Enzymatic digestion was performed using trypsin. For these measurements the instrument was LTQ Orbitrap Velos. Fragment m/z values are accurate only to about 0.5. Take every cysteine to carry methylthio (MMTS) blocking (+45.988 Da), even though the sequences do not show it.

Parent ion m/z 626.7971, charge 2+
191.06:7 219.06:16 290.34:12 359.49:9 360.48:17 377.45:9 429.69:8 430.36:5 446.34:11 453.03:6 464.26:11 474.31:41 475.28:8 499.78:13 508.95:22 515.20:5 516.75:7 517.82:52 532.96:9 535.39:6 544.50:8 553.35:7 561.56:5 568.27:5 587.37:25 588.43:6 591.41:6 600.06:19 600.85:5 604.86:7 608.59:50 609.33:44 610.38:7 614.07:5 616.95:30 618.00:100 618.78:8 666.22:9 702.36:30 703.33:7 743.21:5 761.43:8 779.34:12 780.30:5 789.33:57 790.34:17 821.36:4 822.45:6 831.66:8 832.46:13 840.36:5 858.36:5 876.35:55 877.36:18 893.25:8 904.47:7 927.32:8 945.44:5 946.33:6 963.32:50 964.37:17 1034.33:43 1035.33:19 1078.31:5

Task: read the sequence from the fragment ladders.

Precursor m/z = 626.7971, charge = 2+, neutral mass = 1251.580 Da.

Reading from the C-terminal end, the y series starts at water plus a proton (19.018):
y 474.31: +455.29 = a gap (residues unknown)
y 587.37: +113.06 = L/I
y 702.36: +114.99 = D
y 789.33: +86.97 = S
y 876.35: +87.02 = S
y 963.32: +86.97 = S
y 1034.33: +71.01 = A
MH+ exceeds the last y ion by 218.26, corresponding to a gap that may be A + F, or A + M(+15.99), or M + S (this step gives no order)

With a proton (1.007) as the starting point, the b ladder from the N-terminus reads:
b2 219.06: +218.05 = a gap that may be A + F, or A + M(+15.99), or M + S (this step gives no order)
b3 290.34: +71.28 = A
b5 464.26: +173.92 = perhaps S + S
b7 666.22: +201.96 = a gap that may be A + M, or D + S, or T + T (this step gives no order)
b8 779.34: +113.12 = L/I
b9 893.25: +113.91 = N
b11 1078.31: +185.06 = a gap that may be A + N, or G + K/Q (this step gives no order)
Final b -> MH+ less water: 156.27 = R

Reading, N- to C-terminus: {218.05}ASSSDLN{185.06}R (unresolved stretches are given as masses). Read L as L or I.

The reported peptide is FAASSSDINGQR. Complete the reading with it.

FA accounts for the 218.05 gap (calc. 218.106).
GQ accounts for the 185.06 gap (calc. 185.080).
Peptide mass: 1251.584 Da (calculated).

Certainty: 99%
Fragment matches:
- 191.06: a2
- 219.06: b2
- 290.34: b3
- 446.34: b5-H2O
- 464.26: b5
- 474.31: y4
- 475.28: y4+i
- 508.95: y10-H2O^2
- 517.82: y10^2
- 553.35: y11^2
- 587.37: y5
- 588.43: y5+i
- 618.00: precursor-H2O^2
- 666.22: b7
- 702.36: y6
- 703.33: y6+i
- 761.43: b8-H2O
- 779.34: b8
- 780.30: b8+i
- 789.33: y7
- 790.34: y7+i
- 858.36: y8-H2O
- 876.35: y8
- 877.36: y8+i
- 893.25: b9
- 945.44: y9-H2O
- 946.33: y9-NH3
- 963.32: y9
- 964.37: y9+i
- 1034.33: y10
- 1035.33: y10+i
- 1078.31: b11